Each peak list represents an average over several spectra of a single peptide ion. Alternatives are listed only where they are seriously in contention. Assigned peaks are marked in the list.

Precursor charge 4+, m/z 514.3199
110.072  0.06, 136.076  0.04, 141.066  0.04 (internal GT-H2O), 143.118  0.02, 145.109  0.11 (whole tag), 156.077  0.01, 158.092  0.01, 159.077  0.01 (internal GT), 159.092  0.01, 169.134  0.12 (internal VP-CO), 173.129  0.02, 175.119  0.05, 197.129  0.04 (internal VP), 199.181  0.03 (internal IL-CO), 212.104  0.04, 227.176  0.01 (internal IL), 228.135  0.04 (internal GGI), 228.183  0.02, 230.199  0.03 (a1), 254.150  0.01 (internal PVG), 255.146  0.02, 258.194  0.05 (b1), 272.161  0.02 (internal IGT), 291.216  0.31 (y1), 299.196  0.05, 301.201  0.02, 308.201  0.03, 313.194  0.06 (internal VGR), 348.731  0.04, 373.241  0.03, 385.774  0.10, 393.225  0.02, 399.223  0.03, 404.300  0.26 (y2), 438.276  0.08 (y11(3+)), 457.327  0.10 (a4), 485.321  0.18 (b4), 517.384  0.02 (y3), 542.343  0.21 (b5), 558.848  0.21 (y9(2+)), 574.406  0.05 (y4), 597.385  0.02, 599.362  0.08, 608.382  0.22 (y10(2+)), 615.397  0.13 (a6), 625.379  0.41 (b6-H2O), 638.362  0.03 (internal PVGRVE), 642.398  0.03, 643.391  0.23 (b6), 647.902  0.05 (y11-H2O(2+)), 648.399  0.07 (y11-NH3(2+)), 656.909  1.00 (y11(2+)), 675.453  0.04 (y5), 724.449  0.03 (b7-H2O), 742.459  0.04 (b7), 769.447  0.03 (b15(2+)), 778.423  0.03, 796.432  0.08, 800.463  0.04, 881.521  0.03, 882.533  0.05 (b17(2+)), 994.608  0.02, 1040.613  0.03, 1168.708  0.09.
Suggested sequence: (itraq4)-IGGIGTVPVGRVETGILK(itraq4)
Conf.: 0.99
Modified residues: an iTRAQ 4-plex tag on the N-terminus and an iTRAQ 4-plex tag on K18; Monoisotopic mass: 2053.2503 Da; Backbone bonds with an ion: 12 of 17; Order taken from the database: G2-I4, G10-E13

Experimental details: The sample was taken from Plasmodium falciparum. Peptides were fragmented with HCD.